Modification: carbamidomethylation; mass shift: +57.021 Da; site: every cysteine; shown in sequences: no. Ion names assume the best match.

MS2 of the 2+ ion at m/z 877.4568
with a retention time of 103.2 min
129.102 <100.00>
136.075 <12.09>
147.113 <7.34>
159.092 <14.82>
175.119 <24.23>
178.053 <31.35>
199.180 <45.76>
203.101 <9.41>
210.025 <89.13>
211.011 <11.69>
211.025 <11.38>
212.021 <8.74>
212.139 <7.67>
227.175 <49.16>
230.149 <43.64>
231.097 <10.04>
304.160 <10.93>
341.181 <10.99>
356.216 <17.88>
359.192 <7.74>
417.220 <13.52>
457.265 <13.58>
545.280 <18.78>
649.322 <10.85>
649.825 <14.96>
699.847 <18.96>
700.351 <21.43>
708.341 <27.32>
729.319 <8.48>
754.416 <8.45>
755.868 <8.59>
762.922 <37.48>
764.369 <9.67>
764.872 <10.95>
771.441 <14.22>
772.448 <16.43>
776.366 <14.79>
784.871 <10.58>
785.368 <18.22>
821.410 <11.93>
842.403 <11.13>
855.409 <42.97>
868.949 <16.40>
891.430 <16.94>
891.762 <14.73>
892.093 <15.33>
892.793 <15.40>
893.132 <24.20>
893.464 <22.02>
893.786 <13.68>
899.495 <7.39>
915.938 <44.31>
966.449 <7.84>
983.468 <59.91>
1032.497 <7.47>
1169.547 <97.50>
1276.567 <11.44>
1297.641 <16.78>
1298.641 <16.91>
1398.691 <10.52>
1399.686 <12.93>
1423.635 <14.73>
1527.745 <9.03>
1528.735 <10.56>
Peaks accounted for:
y1 +R	175.12
y3 +NQ	417.22
y4 +Q	545.28
y5 +Y	708.34
y6 +F	855.41
y7 +Q	983.47
y8 +W	1169.55
y9 +K	1297.64
y9²⁺	649.32
y10 +T	1398.69
y10²⁺	699.85
y11²⁺ +E	764.37
b2 +LL	227.18
b3 +E	356.22
b4 +T	457.27
b6 +KW	771.44
b7 +Q	899.50
y7-NH3	966.45
b6-NH3	754.42
a2	199.18
int ET-CO	203.10
int TK-H2O	212.14
int TK	230.15
int ET	231.10
int ETK-H2O	341.18
int ETK	359.19
immonium Y	136.08
immonium W	159.09
y9²⁺ isotope	649.83
y10²⁺ isotope	700.35
y11²⁺ isotope	764.87
y9 isotope	1298.64
y10 isotope	1399.69
Proposed peptide: LLETKWQFYQNQR
Confidence in the match: secure, 99%
Chemical formula: C81H120N22O22; Calculated monoisotopic mass: 1752.8948 Da; Error: +2.4 ppm; Share of listed intensity explained: 52%; Bonds covered: 10 of 12; Source protein: Keratin, type II cuticular Hb5 (KRT85, P78386); Protein positions: 150-162; Organism: Homo sapiens; Neutral mass: 1752.899 Da; Residues the ladder does not order: N11-Q12

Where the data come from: Organisms in this study: Homo sapiens and Mus musculus. Digestion: trypsin. Acquisition was done on Q Exactive.